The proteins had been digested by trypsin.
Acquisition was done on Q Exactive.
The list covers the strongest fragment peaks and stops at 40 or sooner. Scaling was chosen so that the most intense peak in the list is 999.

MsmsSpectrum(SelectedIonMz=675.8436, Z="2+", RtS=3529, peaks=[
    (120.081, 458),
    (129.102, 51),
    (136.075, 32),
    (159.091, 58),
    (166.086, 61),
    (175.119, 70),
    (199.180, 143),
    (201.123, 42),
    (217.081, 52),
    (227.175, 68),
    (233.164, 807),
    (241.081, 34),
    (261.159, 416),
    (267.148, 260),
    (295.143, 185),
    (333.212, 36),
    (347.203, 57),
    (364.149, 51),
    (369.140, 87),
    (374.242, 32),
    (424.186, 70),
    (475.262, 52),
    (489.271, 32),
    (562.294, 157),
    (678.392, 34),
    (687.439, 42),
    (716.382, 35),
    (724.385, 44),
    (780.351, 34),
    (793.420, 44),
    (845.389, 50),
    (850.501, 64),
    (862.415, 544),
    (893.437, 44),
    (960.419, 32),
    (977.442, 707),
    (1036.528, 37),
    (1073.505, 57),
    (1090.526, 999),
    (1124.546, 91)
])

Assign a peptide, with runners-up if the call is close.
FILDWNSQATR
Estimated probability: 0.99

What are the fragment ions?
m/z 1090.526: y9
m/z 233.164: a2
m/z 977.442: y8
m/z 862.415: y7
m/z 120.081: imm F
m/z 261.159: b2
m/z 562.294: y5
m/z 199.180: IL-CO internal
m/z 175.119: y1
m/z 227.175: IL internal
m/z 159.091: imm W
m/z 1073.505: y9-NH3
m/z 347.203: y3
m/z 475.262: y4
m/z 845.389: y7-NH3
m/z 489.271: b4
m/z 960.419: y8-NH3
m/z 374.242: b3

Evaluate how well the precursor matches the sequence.
From the calculated m/z, 675.8437, an error of -0.1 ppm follows.

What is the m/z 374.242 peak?
The m/z 374.242 peak is b3, meaning the first 3 residues (FIL), charge 1+.

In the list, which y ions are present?
y1, y3, y4, y5, y7, y8 and y9.

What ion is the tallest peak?
Identity of m/z 1090.526: y9 - the last 9 residues (LDWNSQATR), charge 1+.